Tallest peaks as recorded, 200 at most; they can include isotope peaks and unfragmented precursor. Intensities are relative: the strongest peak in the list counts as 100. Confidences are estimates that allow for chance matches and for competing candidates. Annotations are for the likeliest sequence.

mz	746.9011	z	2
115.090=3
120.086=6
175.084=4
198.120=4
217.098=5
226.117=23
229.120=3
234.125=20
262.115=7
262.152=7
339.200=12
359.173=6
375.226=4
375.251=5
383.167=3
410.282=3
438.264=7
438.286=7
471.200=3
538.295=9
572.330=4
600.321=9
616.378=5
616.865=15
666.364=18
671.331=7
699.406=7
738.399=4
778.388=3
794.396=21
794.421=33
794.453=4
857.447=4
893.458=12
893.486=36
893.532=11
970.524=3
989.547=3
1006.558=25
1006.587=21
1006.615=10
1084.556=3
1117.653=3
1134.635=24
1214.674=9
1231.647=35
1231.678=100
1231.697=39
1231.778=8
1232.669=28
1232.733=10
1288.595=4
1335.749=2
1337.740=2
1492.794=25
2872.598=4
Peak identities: y2 at 262.152, y4 at 538.295, y5 at 666.364, y6 at 794.421, y7 at 893.486, y8 at 1006.558, y9 at 1134.635, y10 at 1231.678, b2 at 262.115, b3 at 359.173, b5 at 600.321, b10 at 1231.647, y8-NH3 at 989.547, y10-NH3 at 1214.674, a2 at 234.125, p-NH3 2+ at 738.399, p at 1492.794
First choice: NFPQLVQQYLSR
ID confidence: very high, 99%
PTMs: none
Matched intensity: 53%
Bond coverage: 8 of 11
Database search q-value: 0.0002
From protein: Vesicle-associated membrane protein 7 (D915_002216, A0A4E0RDV7)
Position in protein: 24-35
Stretches of unproven order: N1-F2, Y9-L10, S11-R12

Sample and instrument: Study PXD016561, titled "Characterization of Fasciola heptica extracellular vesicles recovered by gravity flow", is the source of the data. Source organism: Fasciola hepatica. Proteolysis was carried out with trypsin.